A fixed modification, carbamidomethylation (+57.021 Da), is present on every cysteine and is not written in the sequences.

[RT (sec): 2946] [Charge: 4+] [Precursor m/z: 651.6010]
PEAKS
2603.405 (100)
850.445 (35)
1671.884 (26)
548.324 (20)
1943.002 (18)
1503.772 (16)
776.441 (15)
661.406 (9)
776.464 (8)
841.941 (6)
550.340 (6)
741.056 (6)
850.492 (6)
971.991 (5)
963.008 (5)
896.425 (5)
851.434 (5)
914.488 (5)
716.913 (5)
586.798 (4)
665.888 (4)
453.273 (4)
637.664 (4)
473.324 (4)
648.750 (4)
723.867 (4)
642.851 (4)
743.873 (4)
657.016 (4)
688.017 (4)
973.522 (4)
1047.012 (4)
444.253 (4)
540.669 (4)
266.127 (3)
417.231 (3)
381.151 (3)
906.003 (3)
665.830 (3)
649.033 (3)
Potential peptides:
1. QEDLRRPFEQFGPVKDIYLPR: 90%
Mods: none
Chemical formula: C119H183N33O33
Theoretical neutral mass: 2602.3656 Da
Explained intensity: 66%
Neutral mass: 2602.375 Da
Interpreted peaks: 548.324 = y4; 661.406 = y5 +I; 776.441 = y6 +D; 716.913 = y12 2+; 723.867 = b11 2+; 1503.772 = b12 +G; 850.445 = b14 2+ +PV; 914.488 = b15 2+ +K; 1943.002 = b16 +D; 971.991 = b16 2+; 444.253 = y7-NH3 2+; 743.873 = b12-NH3 2+; 841.941 = b14-NH3 2+; 963.008 = b16-H2O 2+; 2603.405 = precursor

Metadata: In terms of species, the sample is from Arabidopsis thaliana. Conditions of this sample: material: seedlings; time: 10 days; extract: anti-GFP immunoprecipitation. Proteolysis was carried out with trypsin. Instrument: timsTOF Pro; fragmentation: CID.